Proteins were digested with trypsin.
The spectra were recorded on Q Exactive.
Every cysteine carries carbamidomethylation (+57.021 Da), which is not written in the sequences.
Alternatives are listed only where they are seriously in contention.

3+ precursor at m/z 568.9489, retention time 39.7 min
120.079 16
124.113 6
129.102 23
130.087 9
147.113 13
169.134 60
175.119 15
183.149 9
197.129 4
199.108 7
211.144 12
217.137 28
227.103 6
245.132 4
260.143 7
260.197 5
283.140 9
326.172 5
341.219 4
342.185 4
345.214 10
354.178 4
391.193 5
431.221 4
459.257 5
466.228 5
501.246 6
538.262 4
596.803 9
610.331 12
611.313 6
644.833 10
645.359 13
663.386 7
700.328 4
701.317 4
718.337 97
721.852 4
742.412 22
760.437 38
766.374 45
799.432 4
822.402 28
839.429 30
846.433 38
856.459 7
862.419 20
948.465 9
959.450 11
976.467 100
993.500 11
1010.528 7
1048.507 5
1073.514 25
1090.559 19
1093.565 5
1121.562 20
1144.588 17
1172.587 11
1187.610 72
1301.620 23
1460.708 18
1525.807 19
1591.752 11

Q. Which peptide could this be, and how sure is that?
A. {"LMGDTPLMKPTETDR": "confident, 99%"}

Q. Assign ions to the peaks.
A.
m/z 175.12: y1
m/z 391.19: y3
m/z 718.34: y6
m/z 846.43: y7
m/z 1090.56: y9
m/z 1187.61: y10
m/z 644.83: y11++
m/z 1460.71: y13
m/z 1591.75: y14
m/z 245.13: b2
m/z 700.33: y6-H2O
m/z 701.32: y6-NH3
m/z 721.85: y13-H2O++
m/z 217.14: a2
m/z 342.19: int. PLM
Another precursor seems to contribute: DRGPALHDNPVELGGPSVNPTK (4+, m/z 568.30): y1 147.11, y3 345.21, y4 459.26, b6 610.33, y6 645.36, y7 742.41, y8 799.43, y9 856.46, b8 862.42, b9 976.47, b10 1073.51, b11 1172.59, b12 1301.62